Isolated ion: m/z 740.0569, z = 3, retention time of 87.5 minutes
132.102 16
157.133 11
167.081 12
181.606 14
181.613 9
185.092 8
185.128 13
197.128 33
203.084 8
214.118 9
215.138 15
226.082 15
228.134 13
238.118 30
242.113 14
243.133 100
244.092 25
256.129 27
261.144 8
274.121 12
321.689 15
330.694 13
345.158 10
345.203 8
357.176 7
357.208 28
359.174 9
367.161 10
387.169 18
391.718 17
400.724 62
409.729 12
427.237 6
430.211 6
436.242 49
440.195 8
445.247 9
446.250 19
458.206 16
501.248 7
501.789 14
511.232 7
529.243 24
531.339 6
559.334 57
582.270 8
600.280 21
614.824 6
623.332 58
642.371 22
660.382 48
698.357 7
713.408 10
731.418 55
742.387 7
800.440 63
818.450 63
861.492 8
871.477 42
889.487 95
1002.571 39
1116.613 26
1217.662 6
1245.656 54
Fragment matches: {"243.133": "y2-H2O", "889.487": "b7", "800.440": "b6-H2O", "818.450": "b6", "559.334": "b3", "731.418": "b5", "1245.656": "b10", "660.382": "b4", "871.477": "b7-H2O", "1002.571": "b8", "197.128": "internal TL-H2O", "238.118": "internal PSA-H2O", "256.129": "internal PSA", "1116.613": "b9", "244.092": "internal NE", "529.243": "internal PSAMAA", "642.371": "b4-H2O", "446.250": "b2", "387.169": "internal PSAM", "458.206": "internal PSAMA", "132.102": "y1", "226.082": "internal NE-H2O", "215.138": "internal TL", "228.134": "internal LN", "185.128": "internal AL", "274.121": "internal AMA", "167.081": "internal PS-H2O", "157.133": "internal AL-CO", "713.408": "b5-H2O", "345.158": "internal AMAA", "214.118": "internal AAA", "861.492": "a7", "203.084": "internal AM", "261.144": "y2", "345.203": "b1", "185.092": "internal PS", "357.176": "internal LNE", "531.339": "a3", "1217.662": "a10"}
Match: (tmt)-DTLTASALNEPSAMAAALEL
Reliability: 99%
Precursor error: +3.9 ppm
Intensity explained: 72%
Bonds covered: 12 of 19
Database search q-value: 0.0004
Precursor neutral mass: 2217.149 Da
Cleavage: one end was not made by the enzyme
Stretches of unproven order: P11-L18

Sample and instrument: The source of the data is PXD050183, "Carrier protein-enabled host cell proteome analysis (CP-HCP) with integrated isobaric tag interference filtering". Sample species: Escherichia coli. The sample: strain: DH5-alpha; material: cell lysate digest; medium: LB broth. The digestion used trypsin. Instrument: Orbitrap Fusion (fragmentation by HCD).